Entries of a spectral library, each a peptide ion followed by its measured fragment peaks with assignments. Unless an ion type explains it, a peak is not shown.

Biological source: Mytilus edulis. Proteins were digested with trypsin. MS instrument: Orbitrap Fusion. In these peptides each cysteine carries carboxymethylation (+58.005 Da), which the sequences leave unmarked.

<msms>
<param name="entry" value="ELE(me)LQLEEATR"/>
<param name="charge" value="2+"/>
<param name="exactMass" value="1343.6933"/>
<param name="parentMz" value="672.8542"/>
<mass>158.09 175.12 215.14 225.12 229.16 239.14 242.15 243.13 257.15 259.09 259.14 276.17 330.18 347.21 353.18 367.20 368.18 371.20 385.21 386.19 414.72 476.25 481.27 499.28 542.79 587.28 605.29 609.33 627.33 700.37 718.38 828.42 829.41 846.43 959.52 1085.55 1102.57</mass>
<y>2 12 46 13 12 5 9 31 7 2 2 8 2 19 7 6 65 2 4 33 7 26 10 4 4 4 55 4 4 3 100 18 29 90 80 2 37</y>
<assignment>"y1-NH3" "y1" "a2" "b2-H2O" "LE(me)-CO internal" "LE(me)-H2O internal" "LQ internal" "b2" "LE(me) internal" "EE internal" "y2-NH3" "y2" "y3-NH3" "y3" "QLE-H2O internal" "E(me)LQ-H2O internal" "b3-H2O" "QLE internal" "E(me)LQ internal" "b3" "y7-H2O^2" "y4" "b4-H2O" "b4" "y9-H2O^2" "y5-H2O" "y5" "b5-H2O" "b5" "y6-H2O" "y6" "y7-H2O" "y7-NH3" "y7" "y8" "y9-NH3" "y9"</assignment>
</msms>
Match confidence: high, 90%